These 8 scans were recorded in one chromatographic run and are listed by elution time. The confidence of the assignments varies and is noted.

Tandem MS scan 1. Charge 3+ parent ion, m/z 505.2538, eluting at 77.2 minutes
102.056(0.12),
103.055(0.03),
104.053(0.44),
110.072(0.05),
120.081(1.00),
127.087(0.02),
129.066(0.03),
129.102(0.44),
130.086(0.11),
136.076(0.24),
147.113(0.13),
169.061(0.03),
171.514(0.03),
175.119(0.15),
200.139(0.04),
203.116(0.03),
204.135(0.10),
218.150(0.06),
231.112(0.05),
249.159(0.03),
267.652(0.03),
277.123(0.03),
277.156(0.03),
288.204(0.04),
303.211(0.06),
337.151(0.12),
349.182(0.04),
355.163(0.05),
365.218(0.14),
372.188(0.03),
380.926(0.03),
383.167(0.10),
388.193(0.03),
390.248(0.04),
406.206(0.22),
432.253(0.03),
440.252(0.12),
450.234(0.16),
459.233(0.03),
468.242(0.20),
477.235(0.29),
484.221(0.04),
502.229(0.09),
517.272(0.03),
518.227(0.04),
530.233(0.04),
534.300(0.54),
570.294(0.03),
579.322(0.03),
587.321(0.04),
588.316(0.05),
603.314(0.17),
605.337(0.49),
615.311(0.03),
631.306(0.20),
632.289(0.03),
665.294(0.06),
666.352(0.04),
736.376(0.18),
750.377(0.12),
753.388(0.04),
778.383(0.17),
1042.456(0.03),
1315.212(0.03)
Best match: [Gln->pyro-Glu]-QDKIYFMAGSSRK [99%]
Chemical formula: C67H104N18O20S
Calculated monoisotopic mass: 1512.7395 Da
Protein: Endoplasmin (HSP90B1, P14625)
Precursor neutral mass: 1512.740 Da
Labelled peaks:
102.056(0.12) unassigned,
103.055(0.03) unassigned,
104.053(0.44) immonium M,
110.072(0.05) unassigned,
120.081(1.00) immonium F,
127.087(0.02) unassigned,
129.066(0.03) AG internal,
129.102(0.44) y1-H2O,
130.086(0.11) y1-NH3,
136.076(0.24) immonium Y,
147.113(0.13) y1,
169.061(0.03) unassigned,
171.514(0.03) unassigned,
175.119(0.15) unassigned,
200.139(0.04) unassigned,
203.116(0.03) unassigned,
204.135(0.10) unassigned,
218.150(0.06) unassigned,
231.112(0.05) unassigned,
249.159(0.03) IY-CO internal,
267.652(0.03) y5²⁺,
277.123(0.03) unassigned,
277.156(0.03) IY internal,
288.204(0.04) unassigned,
303.211(0.06) y2,
337.151(0.12) b3-H2O,
349.182(0.04) unassigned,
355.163(0.05) b3,
365.218(0.14) unassigned,
372.188(0.03) unassigned,
380.926(0.03) unassigned,
383.167(0.10) unassigned,
388.193(0.03) GSSR internal,
390.248(0.04) y3,
406.206(0.22) unassigned,
432.253(0.03) unassigned,
440.252(0.12) a4,
450.234(0.16) b4-H2O,
459.233(0.03) unassigned,
468.242(0.20) b4,
477.235(0.29) unassigned,
484.221(0.04) unassigned,
502.229(0.09) unassigned,
517.272(0.03) y5-NH3,
518.227(0.04) unassigned,
530.233(0.04) unassigned,
534.300(0.54) y5,
570.294(0.03) unassigned,
579.322(0.03) unassigned,
587.321(0.04) y6-H2O,
588.316(0.05) y6-NH3,
603.314(0.17) a5,
605.337(0.49) y6,
615.311(0.03) unassigned,
631.306(0.20) b5,
632.289(0.03) unassigned,
665.294(0.06) unassigned,
666.352(0.04) unassigned,
736.376(0.18) y7,
750.377(0.12) a6,
753.388(0.04) unassigned,
778.383(0.17) b6,
1042.456(0.03) unassigned,
1315.212(0.03) unassigned

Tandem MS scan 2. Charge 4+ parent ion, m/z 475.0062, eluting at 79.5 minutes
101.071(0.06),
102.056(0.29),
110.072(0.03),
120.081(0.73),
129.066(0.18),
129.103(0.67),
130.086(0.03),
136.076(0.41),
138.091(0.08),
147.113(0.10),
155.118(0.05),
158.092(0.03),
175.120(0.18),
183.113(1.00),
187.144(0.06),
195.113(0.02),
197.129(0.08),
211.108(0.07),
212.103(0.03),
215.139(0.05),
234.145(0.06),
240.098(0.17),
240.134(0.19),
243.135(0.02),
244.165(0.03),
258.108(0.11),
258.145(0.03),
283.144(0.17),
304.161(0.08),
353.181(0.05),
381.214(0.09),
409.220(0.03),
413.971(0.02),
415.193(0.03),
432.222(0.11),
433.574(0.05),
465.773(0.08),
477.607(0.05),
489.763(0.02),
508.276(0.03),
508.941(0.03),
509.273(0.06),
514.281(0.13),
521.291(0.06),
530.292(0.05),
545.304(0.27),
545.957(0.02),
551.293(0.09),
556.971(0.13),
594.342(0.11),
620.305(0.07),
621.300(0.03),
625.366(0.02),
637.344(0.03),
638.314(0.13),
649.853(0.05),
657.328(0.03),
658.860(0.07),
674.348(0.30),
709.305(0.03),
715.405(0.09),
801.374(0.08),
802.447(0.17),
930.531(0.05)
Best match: [Gln->pyro-Glu]-QVEQLEKEKKELQER [99%]
Chemical formula: C81H137N23O29
Calculated monoisotopic mass: 1895.9953 Da
Protein: Eukaryotic translation initiation factor 3 subunit A (EIF3A, Q14152)
Precursor neutral mass: 1895.996 Da
Labelled peaks:
101.071(0.06) immonium Q,
102.056(0.29) immonium E,
110.072(0.03) unassigned,
120.081(0.73) unassigned,
129.066(0.18) unassigned,
129.103(0.67) unassigned,
130.086(0.03) unassigned,
136.076(0.41) unassigned,
138.091(0.08) unassigned,
147.113(0.10) unassigned,
155.118(0.05) unassigned,
158.092(0.03) y1-NH3,
175.120(0.18) y1,
183.113(1.00) a2,
187.144(0.06) unassigned,
195.113(0.02) unassigned,
197.129(0.08) unassigned,
211.108(0.07) b2,
212.103(0.03) unassigned,
215.139(0.05) unassigned,
234.145(0.06) unassigned,
240.098(0.17) unassigned,
240.134(0.19) unassigned,
243.135(0.02) unassigned,
244.165(0.03) unassigned,
258.108(0.11) unassigned,
258.145(0.03) unassigned,
283.144(0.17) unassigned,
304.161(0.08) y2,
353.181(0.05) unassigned,
381.214(0.09) unassigned,
409.220(0.03) unassigned,
413.971(0.02) unassigned,
415.193(0.03) y3-NH3,
432.222(0.11) y3,
433.574(0.05) unassigned,
465.773(0.08) y7²⁺,
477.607(0.05) unassigned,
489.763(0.02) unassigned,
508.276(0.03) unassigned,
508.941(0.03) unassigned,
509.273(0.06) unassigned,
514.281(0.13) unassigned,
521.291(0.06) y8-H2O²⁺,
530.292(0.05) y8²⁺,
545.304(0.27) y4,
545.957(0.02) unassigned,
551.293(0.09) unassigned,
556.971(0.13) unassigned,
594.342(0.11) y9²⁺,
620.305(0.07) unassigned,
621.300(0.03) unassigned,
625.366(0.02) unassigned,
637.344(0.03) unassigned,
638.314(0.13) unassigned,
649.853(0.05) y10-H2O²⁺,
657.328(0.03) y5-NH3,
658.860(0.07) y10²⁺,
674.348(0.30) y5,
709.305(0.03) unassigned,
715.405(0.09) y11²⁺,
801.374(0.08) unassigned,
802.447(0.17) y6,
930.531(0.05) y7

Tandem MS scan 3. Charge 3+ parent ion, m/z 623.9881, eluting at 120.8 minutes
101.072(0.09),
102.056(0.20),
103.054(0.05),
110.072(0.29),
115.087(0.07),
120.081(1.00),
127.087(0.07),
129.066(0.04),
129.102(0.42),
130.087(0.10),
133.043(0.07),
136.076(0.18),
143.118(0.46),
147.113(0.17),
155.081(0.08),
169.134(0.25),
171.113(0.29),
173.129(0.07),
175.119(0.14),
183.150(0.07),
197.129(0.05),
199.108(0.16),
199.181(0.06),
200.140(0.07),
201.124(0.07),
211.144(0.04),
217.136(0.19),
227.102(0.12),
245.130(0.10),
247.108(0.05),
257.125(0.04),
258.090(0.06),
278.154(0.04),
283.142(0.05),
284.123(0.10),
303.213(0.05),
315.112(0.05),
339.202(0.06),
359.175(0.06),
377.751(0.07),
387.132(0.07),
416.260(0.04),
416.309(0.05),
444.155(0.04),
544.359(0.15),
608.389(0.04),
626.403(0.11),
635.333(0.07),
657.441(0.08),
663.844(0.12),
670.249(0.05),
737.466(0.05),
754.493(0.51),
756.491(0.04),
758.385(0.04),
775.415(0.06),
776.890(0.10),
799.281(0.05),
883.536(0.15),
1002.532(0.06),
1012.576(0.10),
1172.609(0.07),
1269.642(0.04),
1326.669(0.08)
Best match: AVFPEGPC[Carbamidomethyl]EEPLQLRK [99%]
Chemical formula: C83H132N22O25S
Calculated monoisotopic mass: 1868.9455 Da
Protein: Arf-GAP with Rho-GAP domain, ANK repeat and PH domain-containing protein 1 (ARAP1, Q96P48)
Precursor neutral mass: 1868.942 Da
Labelled peaks:
101.072(0.09) immonium Q,
102.056(0.20) immonium E,
103.054(0.05) unassigned,
110.072(0.29) unassigned,
115.087(0.07) unassigned,
120.081(1.00) immonium F,
127.087(0.07) GP-CO internal,
129.066(0.04) unassigned,
129.102(0.42) y1-H2O,
130.087(0.10) y1-NH3,
133.043(0.07) immonium C(cam),
136.076(0.18) unassigned,
143.118(0.46) a2,
147.113(0.17) y1,
155.081(0.08) GP internal,
169.134(0.25) unassigned,
171.113(0.29) b2,
173.129(0.07) unassigned,
175.119(0.14) unassigned,
183.150(0.07) PL-CO internal,
197.129(0.05) unassigned,
199.108(0.16) PE-CO internal,
199.181(0.06) unassigned,
200.140(0.07) y3-NH3²⁺,
201.124(0.07) unassigned,
211.144(0.04) PL internal,
217.136(0.19) unassigned,
227.102(0.12) PE internal,
245.130(0.10) FP internal,
247.108(0.05) unassigned,
257.125(0.04) unassigned,
258.090(0.06) PC[Carbamidomethyl] internal,
278.154(0.04) unassigned,
283.142(0.05) unassigned,
284.123(0.10) PEG internal,
303.213(0.05) y2,
315.112(0.05) GPC[Carbamidomethyl] internal,
339.202(0.06) PLQ internal,
359.175(0.06) unassigned,
377.751(0.07) y6²⁺,
387.132(0.07) PC[Carbamidomethyl]E internal,
416.260(0.04) unassigned,
416.309(0.05) unassigned,
444.155(0.04) EGPC[Carbamidomethyl] internal,
544.359(0.15) y4,
608.389(0.04) PLQLR internal,
626.403(0.11) unassigned,
635.333(0.07) y10²⁺,
657.441(0.08) y5,
663.844(0.12) y11²⁺,
670.249(0.05) PEGPC[Carbamidomethyl]E internal,
737.466(0.05) y6-NH3,
754.493(0.51) y6,
756.491(0.04) unassigned,
758.385(0.04) unassigned,
775.415(0.06) unassigned,
776.890(0.10) y13²⁺,
799.281(0.05) unassigned,
883.536(0.15) y7,
1002.532(0.06) unassigned,
1012.576(0.10) y8,
1172.609(0.07) y9,
1269.642(0.04) unassigned,
1326.669(0.08) y11

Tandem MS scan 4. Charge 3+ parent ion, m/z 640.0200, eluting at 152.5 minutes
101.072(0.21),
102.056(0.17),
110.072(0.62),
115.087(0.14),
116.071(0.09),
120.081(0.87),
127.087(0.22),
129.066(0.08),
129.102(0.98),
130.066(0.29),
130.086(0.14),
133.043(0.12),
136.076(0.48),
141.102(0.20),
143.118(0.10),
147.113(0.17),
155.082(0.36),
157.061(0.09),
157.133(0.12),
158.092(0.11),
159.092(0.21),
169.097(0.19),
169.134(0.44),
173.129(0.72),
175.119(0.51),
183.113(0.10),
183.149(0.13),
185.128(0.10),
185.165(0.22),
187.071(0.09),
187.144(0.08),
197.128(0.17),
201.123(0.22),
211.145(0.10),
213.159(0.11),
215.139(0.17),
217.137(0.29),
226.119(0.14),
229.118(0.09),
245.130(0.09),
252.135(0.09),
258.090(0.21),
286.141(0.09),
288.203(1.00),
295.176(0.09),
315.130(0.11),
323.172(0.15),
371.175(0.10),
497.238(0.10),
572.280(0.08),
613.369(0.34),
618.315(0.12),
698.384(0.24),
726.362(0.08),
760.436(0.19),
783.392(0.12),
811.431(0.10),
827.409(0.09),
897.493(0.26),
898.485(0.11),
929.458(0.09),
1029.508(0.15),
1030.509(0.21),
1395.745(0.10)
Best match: SLPGPAPC[Carbamidomethyl]LKHFPLDLR [90%]
Chemical formula: C88H140N24O22S
Calculated monoisotopic mass: 1917.0295 Da
Protein: AMP deaminase 2 (AMPD2, Q01433)
Precursor neutral mass: 1917.038 Da
Labelled peaks:
101.072(0.21) unassigned,
102.056(0.17) unassigned,
110.072(0.62) immonium H,
115.087(0.14) unassigned,
116.071(0.09) unassigned,
120.081(0.87) immonium F,
127.087(0.22) unassigned,
129.066(0.08) unassigned,
129.102(0.98) unassigned,
130.066(0.29) unassigned,
130.086(0.14) unassigned,
133.043(0.12) immonium C(cam),
136.076(0.48) unassigned,
141.102(0.20) unassigned,
143.118(0.10) unassigned,
147.113(0.17) unassigned,
155.082(0.36) unassigned,
157.061(0.09) unassigned,
157.133(0.12) unassigned,
158.092(0.11) y1-NH3,
159.092(0.21) unassigned,
169.097(0.19) unassigned,
169.134(0.44) unassigned,
173.129(0.72) a2,
175.119(0.51) y1,
183.113(0.10) b2-H2O,
183.149(0.13) unassigned,
185.128(0.10) unassigned,
185.165(0.22) unassigned,
187.071(0.09) unassigned,
187.144(0.08) unassigned,
197.128(0.17) unassigned,
201.123(0.22) b2,
211.145(0.10) unassigned,
213.159(0.11) unassigned,
215.139(0.17) unassigned,
217.137(0.29) unassigned,
226.119(0.14) GPA internal,
229.118(0.09) unassigned,
245.130(0.09) unassigned,
252.135(0.09) PGP internal,
258.090(0.21) unassigned,
286.141(0.09) unassigned,
288.203(1.00) y2,
295.176(0.09) unassigned,
315.130(0.11) unassigned,
323.172(0.15) PGPA internal,
371.175(0.10) PC[Carbamidomethyl]L internal,
497.238(0.10) unassigned,
572.280(0.08) unassigned,
613.369(0.34) y5,
618.315(0.12) unassigned,
698.384(0.24) y11²⁺,
726.362(0.08) unassigned,
760.436(0.19) y6,
783.392(0.12) unassigned,
811.431(0.10) unassigned,
827.409(0.09) unassigned,
897.493(0.26) y7,
898.485(0.11) unassigned,
929.458(0.09) unassigned,
1029.508(0.15) unassigned,
1030.509(0.21) unassigned,
1395.745(0.10) y11

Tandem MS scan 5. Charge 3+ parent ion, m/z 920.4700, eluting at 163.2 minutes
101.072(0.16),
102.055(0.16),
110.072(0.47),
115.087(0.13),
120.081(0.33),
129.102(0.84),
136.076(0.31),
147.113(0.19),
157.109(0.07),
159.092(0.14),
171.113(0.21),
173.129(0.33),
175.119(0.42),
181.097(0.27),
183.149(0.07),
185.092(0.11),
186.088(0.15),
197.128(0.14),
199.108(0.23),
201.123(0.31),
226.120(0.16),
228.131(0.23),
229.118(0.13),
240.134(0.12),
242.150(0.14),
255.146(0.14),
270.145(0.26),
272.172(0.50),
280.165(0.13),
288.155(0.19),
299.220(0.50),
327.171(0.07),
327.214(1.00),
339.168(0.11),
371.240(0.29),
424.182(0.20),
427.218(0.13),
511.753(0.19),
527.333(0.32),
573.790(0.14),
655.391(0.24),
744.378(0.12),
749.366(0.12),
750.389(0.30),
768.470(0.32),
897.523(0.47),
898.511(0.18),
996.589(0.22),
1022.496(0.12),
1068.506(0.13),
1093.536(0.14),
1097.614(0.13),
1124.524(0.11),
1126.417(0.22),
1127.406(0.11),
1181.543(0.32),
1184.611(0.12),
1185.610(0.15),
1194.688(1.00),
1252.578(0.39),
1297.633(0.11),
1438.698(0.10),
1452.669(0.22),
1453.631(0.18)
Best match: RAVPPNN[Deamidated]SNAAEDDLPTVELQGVVPR [60%] or RAVPPN[Deamidated]NSNAAEDDLPTVELQGVVPR [35%]
Positional isomers that this scan does not fully resolve.
Protein: Coagulation factor XIII A chain (F13A1, P00488)
Precursor neutral mass: 2758.388 Da
Labelled peaks (first sequence):
101.072(0.16) immonium Q,
102.055(0.16) immonium E,
110.072(0.47) unassigned,
115.087(0.13) unassigned,
120.081(0.33) unassigned,
129.102(0.84) unassigned,
136.076(0.31) unassigned,
147.113(0.19) unassigned,
157.109(0.07) y1-H2O,
159.092(0.14) unassigned,
171.113(0.21) AV internal,
173.129(0.33) TV-CO internal,
175.119(0.42) y1,
181.097(0.27) PT-H2O internal,
183.149(0.07) unassigned,
185.092(0.11) unassigned,
186.088(0.15) NA internal,
197.128(0.14) VP internal,
199.108(0.23) PT internal,
201.123(0.31) TV internal,
226.120(0.16) unassigned,
228.131(0.23) unassigned,
229.118(0.13) DL internal,
240.134(0.12) unassigned,
242.150(0.14) LQ internal,
255.146(0.14) y2-NH3,
270.145(0.26) unassigned,
272.172(0.50) y2,
280.165(0.13) unassigned,
288.155(0.19) unassigned,
299.220(0.50) a3,
327.171(0.07) unassigned,
327.214(1.00) b3,
339.168(0.11) unassigned,
371.240(0.29) y3,
424.182(0.20) PPNN[Deamidated] internal,
427.218(0.13) DLPT internal,
511.753(0.19) b10²⁺,
527.333(0.32) y5,
573.790(0.14) unassigned,
655.391(0.24) y6,
744.378(0.12) unassigned,
749.366(0.12) unassigned,
750.389(0.30) b7,
768.470(0.32) y7,
897.523(0.47) y8,
898.511(0.18) unassigned,
996.589(0.22) y9,
1022.496(0.12) b10,
1068.506(0.13) unassigned,
1093.536(0.14) b11,
1097.614(0.13) y10,
1124.524(0.11) unassigned,
1126.417(0.22) unassigned,
1127.406(0.11) unassigned,
1181.543(0.32) unassigned,
1184.611(0.12) unassigned,
1185.610(0.15) unassigned,
1194.688(1.00) y11,
1252.578(0.39) unassigned,
1297.633(0.11) unassigned,
1438.698(0.10) unassigned,
1452.669(0.22) unassigned,
1453.631(0.18) unassigned

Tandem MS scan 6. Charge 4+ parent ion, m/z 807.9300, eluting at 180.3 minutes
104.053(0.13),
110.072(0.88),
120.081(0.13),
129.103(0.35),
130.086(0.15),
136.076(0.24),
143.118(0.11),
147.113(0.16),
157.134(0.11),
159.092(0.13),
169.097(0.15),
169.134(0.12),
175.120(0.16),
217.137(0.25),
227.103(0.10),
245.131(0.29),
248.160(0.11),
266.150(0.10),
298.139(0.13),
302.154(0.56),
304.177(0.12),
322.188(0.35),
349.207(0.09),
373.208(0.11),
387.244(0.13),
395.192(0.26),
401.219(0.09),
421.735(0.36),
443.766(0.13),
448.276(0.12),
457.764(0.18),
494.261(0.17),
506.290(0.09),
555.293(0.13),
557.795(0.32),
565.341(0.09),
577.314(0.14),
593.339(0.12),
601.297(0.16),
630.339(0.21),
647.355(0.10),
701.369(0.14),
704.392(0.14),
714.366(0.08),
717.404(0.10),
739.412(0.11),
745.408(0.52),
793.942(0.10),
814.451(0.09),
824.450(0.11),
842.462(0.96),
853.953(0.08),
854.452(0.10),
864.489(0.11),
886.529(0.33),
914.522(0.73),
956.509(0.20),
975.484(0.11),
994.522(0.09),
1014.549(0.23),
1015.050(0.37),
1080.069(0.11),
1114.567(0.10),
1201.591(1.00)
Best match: ALHPREPLPPIQQHIWN[Deamidated]MLNPPAEVTTK [40%] or ALHPREPLPPIQQHIWNMLNPPAEVTTK via the M+1 peak [30%] or ALHPREPLPPIQQHIWNMLN[Deamidated]PPAEVTTK [25%]
Protein: X-ray repair cross-complementing protein 5 (XRCC5, P13010)
Precursor neutral mass: 3227.691 Da
Labelled peaks (first sequence):
104.053(0.13) immonium M,
110.072(0.88) immonium H,
120.081(0.13) unassigned,
129.103(0.35) y1-H2O,
130.086(0.15) y1-NH3,
136.076(0.24) unassigned,
143.118(0.11) unassigned,
147.113(0.16) y1,
157.134(0.11) a2,
159.092(0.13) immonium W,
169.097(0.15) PA internal,
169.134(0.12) unassigned,
175.120(0.16) unassigned,
217.137(0.25) ML-CO internal,
227.103(0.10) EP internal,
245.131(0.29) ML internal,
248.160(0.11) y2,
266.150(0.10) PPA internal,
298.139(0.13) PAE internal,
302.154(0.56) unassigned,
304.177(0.12) b3-H2O,
322.188(0.35) b3,
349.207(0.09) y3,
373.208(0.11) y7²⁺,
387.244(0.13) unassigned,
395.192(0.26) PPAE internal,
401.219(0.09) b7²⁺,
421.735(0.36) y8²⁺,
443.766(0.13) unassigned,
448.276(0.12) y4,
457.764(0.18) b8²⁺,
494.261(0.17) PPAEV internal,
506.290(0.09) b9²⁺,
555.293(0.13) unassigned,
557.795(0.32) unassigned,
565.341(0.09) unassigned,
577.314(0.14) y5,
593.339(0.12) PREPL internal,
601.297(0.16) unassigned,
630.339(0.21) unassigned,
647.355(0.10) unassigned,
701.369(0.14) PPIQQH internal,
704.392(0.14) b6,
714.366(0.08) unassigned,
717.404(0.10) PIQQHI internal,
739.412(0.11) b13²⁺,
745.408(0.52) y7,
793.942(0.10) unassigned,
814.451(0.09) unassigned,
824.450(0.11) y8-H2O,
842.462(0.96) y8,
853.953(0.08) unassigned,
854.452(0.10) unassigned,
864.489(0.11) b15²⁺,
886.529(0.33) a8,
914.522(0.73) b8,
956.509(0.20) y9,
975.484(0.11) unassigned,
994.522(0.09) b26³⁺,
1014.549(0.23) unassigned,
1015.050(0.37) b17²⁺,
1080.069(0.11) unassigned,
1114.567(0.10) unassigned,
1201.591(1.00) unassigned

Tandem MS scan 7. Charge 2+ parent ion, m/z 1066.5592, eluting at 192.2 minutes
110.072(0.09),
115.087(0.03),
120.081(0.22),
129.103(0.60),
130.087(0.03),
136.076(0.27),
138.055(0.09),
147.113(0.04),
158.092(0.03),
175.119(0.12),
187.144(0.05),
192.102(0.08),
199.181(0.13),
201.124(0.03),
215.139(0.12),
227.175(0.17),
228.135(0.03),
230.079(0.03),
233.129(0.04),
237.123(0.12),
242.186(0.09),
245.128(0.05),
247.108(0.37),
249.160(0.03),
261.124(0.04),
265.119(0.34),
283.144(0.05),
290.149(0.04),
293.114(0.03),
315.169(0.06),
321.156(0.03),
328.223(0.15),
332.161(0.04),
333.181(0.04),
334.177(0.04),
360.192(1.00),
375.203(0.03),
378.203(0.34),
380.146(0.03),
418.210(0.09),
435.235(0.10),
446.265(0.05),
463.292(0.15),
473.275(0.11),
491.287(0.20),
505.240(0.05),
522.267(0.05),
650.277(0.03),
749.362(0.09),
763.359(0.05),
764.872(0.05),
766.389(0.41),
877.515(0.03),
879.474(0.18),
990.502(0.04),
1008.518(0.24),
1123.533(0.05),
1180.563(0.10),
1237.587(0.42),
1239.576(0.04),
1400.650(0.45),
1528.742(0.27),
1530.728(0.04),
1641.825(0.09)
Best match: YTILIKYGGDEIPFSPYR [99%]
Chemical formula: C102H150N22O28
Calculated monoisotopic mass: 2131.0990 Da
Protein: Filamin-A (FLNA, P21333)
Precursor neutral mass: 2131.104 Da
Labelled peaks:
110.072(0.09) unassigned,
115.087(0.03) unassigned,
120.081(0.22) immonium F,
129.103(0.60) unassigned,
130.087(0.03) unassigned,
136.076(0.27) immonium Y,
138.055(0.09) unassigned,
147.113(0.04) unassigned,
158.092(0.03) y1-NH3,
175.119(0.12) y1,
187.144(0.05) TI-CO internal,
192.102(0.08) unassigned,
199.181(0.13) IL-CO internal,
201.124(0.03) unassigned,
215.139(0.12) TI internal,
227.175(0.17) IL internal,
228.135(0.03) unassigned,
230.079(0.03) GGD internal,
233.129(0.04) PY-CO internal,
237.123(0.12) a2,
242.186(0.09) IK internal,
245.128(0.05) PF internal,
247.108(0.37) b2-H2O,
249.160(0.03) unassigned,
261.124(0.04) PY internal,
265.119(0.34) b2,
283.144(0.05) unassigned,
290.149(0.04) unassigned,
293.114(0.03) unassigned,
315.169(0.06) unassigned,
321.156(0.03) y2-NH3,
328.223(0.15) TIL internal,
332.161(0.04) PFS internal,
333.181(0.04) unassigned,
334.177(0.04) unassigned,
360.192(1.00) b3-H2O,
375.203(0.03) unassigned,
378.203(0.34) b3,
380.146(0.03) unassigned,
418.210(0.09) y3-NH3,
435.235(0.10) y3,
446.265(0.05) unassigned,
463.292(0.15) a4,
473.275(0.11) b4-H2O,
491.287(0.20) b4,
505.240(0.05) y4-NH3,
522.267(0.05) y4,
650.277(0.03) unassigned,
749.362(0.09) y6-NH3,
763.359(0.05) unassigned,
764.872(0.05) y13²⁺,
766.389(0.41) y6,
877.515(0.03) b7-H2O,
879.474(0.18) y7,
990.502(0.04) y8-H2O,
1008.518(0.24) y8,
1123.533(0.05) y9,
1180.563(0.10) y10,
1237.587(0.42) y11,
1239.576(0.04) unassigned,
1400.650(0.45) y12,
1528.742(0.27) y13,
1530.728(0.04) unassigned,
1641.825(0.09) y14

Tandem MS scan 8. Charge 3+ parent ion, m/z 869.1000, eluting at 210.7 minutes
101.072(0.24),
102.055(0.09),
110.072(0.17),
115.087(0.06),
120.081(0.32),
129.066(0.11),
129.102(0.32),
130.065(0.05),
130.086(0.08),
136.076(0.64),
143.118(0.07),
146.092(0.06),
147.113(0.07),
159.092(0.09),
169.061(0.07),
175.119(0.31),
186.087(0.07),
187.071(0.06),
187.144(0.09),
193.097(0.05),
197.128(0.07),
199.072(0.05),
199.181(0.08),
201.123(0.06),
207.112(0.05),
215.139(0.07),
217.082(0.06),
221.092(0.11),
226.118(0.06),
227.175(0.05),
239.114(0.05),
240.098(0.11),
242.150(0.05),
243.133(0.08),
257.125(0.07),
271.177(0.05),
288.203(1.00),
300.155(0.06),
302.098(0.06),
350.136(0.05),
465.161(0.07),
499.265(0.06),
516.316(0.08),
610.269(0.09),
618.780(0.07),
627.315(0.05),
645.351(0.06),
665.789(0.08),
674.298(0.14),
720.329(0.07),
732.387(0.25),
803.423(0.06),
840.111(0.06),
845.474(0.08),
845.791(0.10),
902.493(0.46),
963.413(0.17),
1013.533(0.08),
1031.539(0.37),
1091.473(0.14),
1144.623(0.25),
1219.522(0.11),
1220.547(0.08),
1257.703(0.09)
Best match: YGEDVRQDQQQLLEGISELDIR via the M+1 peak [90%]
Chemical formula: C110H178N32O41
Calculated monoisotopic mass: 2603.2827 Da
Protein: TRPM8 channel-associated factor 2 (TCAF2, A6NFQ2)
Precursor neutral mass: 2604.278 Da (M+1 peak)
Labelled peaks:
101.072(0.24) immonium Q,
102.055(0.09) immonium E,
110.072(0.17) unassigned,
115.087(0.06) unassigned,
120.081(0.32) unassigned,
129.066(0.11) unassigned,
129.102(0.32) unassigned,
130.065(0.05) unassigned,
130.086(0.08) unassigned,
136.076(0.64) immonium Y,
143.118(0.07) unassigned,
146.092(0.06) unassigned,
147.113(0.07) unassigned,
159.092(0.09) unassigned,
169.061(0.07) GE-H2O internal,
175.119(0.31) y1,
186.087(0.07) unassigned,
187.071(0.06) GE internal,
187.144(0.09) unassigned,
193.097(0.05) a2,
197.128(0.07) unassigned,
199.072(0.05) SE-H2O internal,
199.181(0.08) LL-CO internal,
201.123(0.06) IS internal,
207.112(0.05) unassigned,
215.139(0.07) LE-CO internal,
217.082(0.06) SE internal,
221.092(0.11) b2,
226.118(0.06) unassigned,
227.175(0.05) LL internal,
239.114(0.05) unassigned,
240.098(0.11) unassigned,
242.150(0.05) QL internal,
243.133(0.08) LE internal,
257.125(0.07) QQ internal,
271.177(0.05) y2-NH3,
288.203(1.00) y2,
300.155(0.06) LEG internal,
302.098(0.06) GED internal,
350.136(0.05) b3,
465.161(0.07) b4,
499.265(0.06) DVRQ internal,
516.316(0.08) y4,
610.269(0.09) b10²⁺,
618.780(0.07) unassigned,
627.315(0.05) unassigned,
645.351(0.06) y5,
665.789(0.08) b11-NH3²⁺,
674.298(0.14) b11²⁺,
720.329(0.07) b6,
732.387(0.25) y6,
803.423(0.06) unassigned,
840.111(0.06) unassigned,
845.474(0.08) y7,
845.791(0.10) unassigned,
902.493(0.46) y8,
963.413(0.17) b8,
1013.533(0.08) y9-H2O,
1031.539(0.37) y9,
1091.473(0.14) b9,
1144.623(0.25) y10,
1219.522(0.11) b10,
1220.547(0.08) unassigned,
1257.703(0.09) y11

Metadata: The biological material was derived from Homo sapiens. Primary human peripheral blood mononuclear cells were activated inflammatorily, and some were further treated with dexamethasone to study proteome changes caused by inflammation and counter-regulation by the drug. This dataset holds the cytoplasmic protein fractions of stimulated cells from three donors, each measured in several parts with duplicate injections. Recorded for this sample: material: peripheral blood mononuclear cells; treatment: inflammatory stimulation; extract: cytoplasmic protein fraction; method: Q Exactive, shotgun LC-MS/MS. The digestion used trypsin. The spectra were recorded with HCD fragmentation.